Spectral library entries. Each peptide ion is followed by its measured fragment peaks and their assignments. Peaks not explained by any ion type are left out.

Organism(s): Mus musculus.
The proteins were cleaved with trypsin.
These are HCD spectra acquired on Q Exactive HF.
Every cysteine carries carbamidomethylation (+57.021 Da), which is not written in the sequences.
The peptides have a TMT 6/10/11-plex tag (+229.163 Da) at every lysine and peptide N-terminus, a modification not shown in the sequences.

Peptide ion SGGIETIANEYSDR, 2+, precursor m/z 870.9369
<peaks>
136.0757   0.188 <Imm-Y>
157.1084   0.035 <y1-H2O>
158.0925   0.176 <y1-NH3>
175.1191   1.000 <y1>
186.0875   0.075 <int AN>
203.0663   0.037 <int SD>
230.1704   0.601 <whole tag>
244.0928   0.086 <int NE>
273.1192   0.096 <y2-NH3>
289.2071   0.125 <a1>
290.1458   0.066 <y2>
315.1298   0.093 <int ANE>
317.2018   0.194 <b1>
346.2281   0.046 <a2>
360.1516   0.087 <y3-NH3>
374.2236   0.100 <b2>
377.1777   0.062 <y3>
403.2498   0.086 <a3>
407.1570   0.043 <int NEY>
431.2448   0.255 <b3>
516.3344   0.274 <a4>
523.2141   0.072 <y4-NH3>
540.2415   0.256 <y4>
544.3295   0.215 <b4>
645.3770   0.094 <a5>
669.2837   0.079 <y5>
673.3719   0.378 <b5>
746.4252   0.075 <a6>
756.4099   0.163 <b6-H2O>
766.3013   0.064 <y6-NH3>
774.4200   0.435 <b6>
783.3284   0.059 <y6>
854.3644   0.111 <y7>
859.5074   0.066 <a7>
887.5036   0.150 <b7>
958.5402   0.119 <b8>
967.4474   0.073 <y8>
1068.4958   0.159 <y9>
1072.5840   0.071 <b9>
1197.5383   0.076 <y10>
1201.6261   0.062 <b10>
1310.6191   0.032 <y11>
1367.6422   0.032 <y12>
1424.6649   0.092 <y13>
</peaks>
Match confidence: 99%

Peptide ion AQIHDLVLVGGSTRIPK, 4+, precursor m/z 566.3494
<peaks>
230.1701   0.569 <whole tag>
273.2118   0.069 <a1>
328.1865   0.093 <int DLV>
340.2078   0.291 <b4++>
366.1773   0.073 <int IHD>
376.2752   0.298 <y1>
397.7216   0.963 <b5++>
429.2650   1.000 <b2>
454.2621   0.086 <b6++>
473.3281   0.516 <y2>
514.3547   0.405 <a3>
522.8208   0.080 <y8++>
542.3497   0.948 <b3>
572.3550   0.106 <y9++>
628.8992   0.127 <y10++>
678.4325   0.107 <y11++>
794.4340   0.086 <b5>
1044.6346   0.138 <y8>
</peaks>
Match confidence: 99%